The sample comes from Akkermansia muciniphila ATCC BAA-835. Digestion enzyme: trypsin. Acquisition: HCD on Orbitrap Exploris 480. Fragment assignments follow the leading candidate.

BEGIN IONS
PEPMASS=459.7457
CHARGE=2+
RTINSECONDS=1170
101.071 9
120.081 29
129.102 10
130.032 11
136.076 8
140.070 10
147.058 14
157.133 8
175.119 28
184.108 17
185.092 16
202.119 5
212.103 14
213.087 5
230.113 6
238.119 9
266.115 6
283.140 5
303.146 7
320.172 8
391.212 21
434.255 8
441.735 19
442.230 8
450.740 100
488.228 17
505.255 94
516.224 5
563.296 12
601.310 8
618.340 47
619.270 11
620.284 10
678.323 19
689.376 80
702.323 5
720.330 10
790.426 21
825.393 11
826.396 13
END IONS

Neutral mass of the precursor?
Mass (neutral) 917.477 Da, computed as (m/z − 1.00728) × 2.

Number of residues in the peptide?
Its length is 8 residues.

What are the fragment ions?
y1	175.12
y3	391.21
y4	505.26
y5	618.34
y6	689.38
y7	790.43
b2	230.11
y4-17	488.23
y5-17	601.31
b2-18	212.10
b2-17	213.09
b3-18	283.14
a1	101.07
a2	202.12
precursor-18^2	450.74

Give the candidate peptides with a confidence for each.
QTALNCLR [very strong]

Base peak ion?
The ion precursor-18^2 accounts for m/z 450.740: the whole peptide after loss of water.